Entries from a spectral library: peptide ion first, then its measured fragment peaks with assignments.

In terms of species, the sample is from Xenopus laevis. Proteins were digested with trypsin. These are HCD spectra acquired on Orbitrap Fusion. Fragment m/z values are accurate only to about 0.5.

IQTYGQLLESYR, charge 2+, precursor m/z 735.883
129.07 <14> 131.14 <27> 136.09 <25>(immonium Y)
143.11 <11> 147.09 <9> 175.16 <11>(y1)
201.13 <8> 225.16 <17>(b2-17) 226.09 <7>
237.13 <12> 242.11 <44>(b2) 243.15 <11>
325.25 <11>(b3-18) 330.18 <5> 334.02 <10>
338.22 <5>(y2) 343.17 <22>(b3) 395.17 <9>
425.22 <18>(y3) 426.26 <5>(y3 iso1) 433.26 <5>
447.13 <8> 460.16 <5> 466.22 <6>
511.09 <5> 518.13 <9> 541.14 <8>
546.25 <5>(b5-17) 551.91 <6> 554.22 <16>(y4)
603.11 <12> 631.28 <7> 667.30 <20>(y5)
668.41 <8>(y5 iso1) 670.50 <14>(y11-18(2+)) 676.12 <10>
718.28 <11> 754.04 <18> 755.28 <9>
780.43 <14>(y6) 810.66 <8> 866.98 <6>
873.49 <4> 874.37 <4> 908.46 <10>(y7)
909.58 <10> 918.10 <10> 965.46 <59>(y8)
966.57 <46>(y8 iso1) 967.47 <12> 1003.41 <3>
1030.24 <8> 1031.43 <5> 1083.47 <4>
1128.52 <39>(y9) 1129.52 <28>(y9 iso1) 1185.52 <4>
1211.65 <4>(y10-18) 1212.68 <5>(y10-17) 1229.58 <100>(y10)
1230.56 <80>(y10 iso1) 1231.67 <5> 1340.68 <11>(y11-17)
1341.54 <6>(y11-17 iso1)
Posterior probability: 0.99

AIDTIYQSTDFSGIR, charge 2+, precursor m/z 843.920
129.09 <83> 130.15 <31> 136.00 <27>(immonium Y)
157.09 <27>(a2 or y1-18) 175.13 <26>(y1) 185.13 <34>(b2)
201.13 <27> 215.14 <23> 234.08 <28>
242.07 <24> 244.22 <22> 286.09 <20>
300.32 <26> 312.11 <21> 313.21 <20>
330.04 <28> 383.16 <44>(b4-18) 384.19 <23>
401.15 <56>(b4) 402.19 <16>(b4 iso1) 403.14 <16>
468.29 <16> 486.22 <22>(a5) 496.27 <17>(b5-18)
518.43 <17> 533.24 <28> 534.27 <18>
544.37 <16> 579.25 <25>(y5) 647.39 <27>
648.39 <20> 652.28 <16> 654.47 <21>
682.97 <15> 694.38 <18>(y6) 703.28 <17>
726.38 <17> 778.43 <18> 786.51 <23>
795.40 <21>(y7) 798.97 <24> 821.44 <37>
829.22 <39> 834.71 <31>(precursor-18(2+)) 882.42 <37>(y8)
968.10 <18> 969.22 <20> 977.58 <15>
986.66 <15> 993.29 <18> 1010.47 <38>(y9)
1011.47 <26>(y9 iso1) 1036.56 <15> 1048.47 <18>
1049.39 <21> 1084.66 <20> 1135.46 <25>
1136.43 <15> 1146.16 <17> 1173.45 <100>(y10)
1174.58 <80>(y10 iso1) 1197.53 <15> 1218.46 <15>
1317.30 <15>
Posterior probability: 0.99

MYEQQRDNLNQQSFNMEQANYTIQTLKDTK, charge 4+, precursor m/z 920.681
129.14 <42> 136.10 <35>(immonium Y) 147.05 <30>(y1)
185.17 <17> 222.14 <20> 243.20 <19>
248.07 <60>(y2) 258.24 <21> 267.09 <77>(a2)
295.03 <38>(b2) 363.15 <25>(y3) 424.14 <18>(b3)
471.25 <20> 491.17 <39>(y4) 515.82 <23>
533.29 <22>(b8(2+)) 572.30 <22> 576.30 <17>
590.17 <31>(b9(2+)) 604.37 <29>(y5) 647.10 <18>
655.90 <26> 685.45 <16> 693.43 <16>
705.30 <29>(y6) 706.21 <22> 710.80 <36>(b11(2+))
754.62 <25> 766.32 <17> 792.35 <20>
827.37 <29>(y14(2+)) 833.37 <37>(y7) 834.54 <26>
893.13 <30> 898.67 <44> 899.53 <35>
914.77 <39> 946.47 <37>(y8) 949.70 <49>(y16(2+))
1023.27 <54>(y17(2+)) 1047.50 <48>(y9) 1048.51 <35>(y9 iso1)
1066.69 <100>(y18(2+)) 1067.60 <48> 1080.57 <29>
1129.61 <23> 1131.10 <25> 1178.56 <46>
1179.44 <37> 1185.69 <30>(y20-18(2+)) 1186.74 <25>
1210.49 <30>(y10) 1249.65 <18> 1251.84 <24>(y21(2+))
1292.55 <32>(b10) 1293.51 <30>(b10 iso1) 1294.64 <17>
1307.72 <20> 1324.68 <24>(y11) 1325.64 <22>(y11 iso1)
1395.71 <19>(y12) 1396.66 <19>(y12 iso1) 1652.80 <16>(y14)
1653.84 <16>(y14 iso1)
Posterior probability: 0.99

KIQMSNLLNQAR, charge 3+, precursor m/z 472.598
129.11 <58> 130.06 <14> 147.17 <16>
175.13 <23>(y1) 183.09 <14> 185.23 <23>
227.16 <13> 242.15 <13>(b2) 243.12 <14>
246.11 <14>(y2) 251.37 <10>(b4(2+)) 270.22 <11>
324.46 <10> 357.19 <13>(y3-17) 370.23 <9>(b3)
374.17 <11>(y3) 388.19 <9> 396.27 <8>
405.18 <31> 488.27 <100>(y4) 489.25 <31>(y4 iso1)
501.33 <10>(b4) 525.26 <7> 570.39 <7>(b5-18)
571.37 <7>(b5-17) 586.15 <7> 588.20 <7>(b5)
601.29 <38>(y5) 602.29 <26> 648.34 <22>
684.36 <8>(b6-18) 685.36 <11> 686.28 <8>
702.30 <23>(b6) 703.37 <12>(b6 iso1) 713.37 <7>
714.39 <7> 730.41 <7> 731.42 <12>
815.41 <12>(b7) 816.41 <10> 817.20 <3>
830.34 <5> 843.52 <5> 844.56 <5>
900.56 <1> 910.43 <1> 914.52 <1>
919.75 <1> 932.51 <4> 946.49 <2>
1028.54 <1> 1045.63 <2> 1059.53 <3>
Posterior probability: 0.99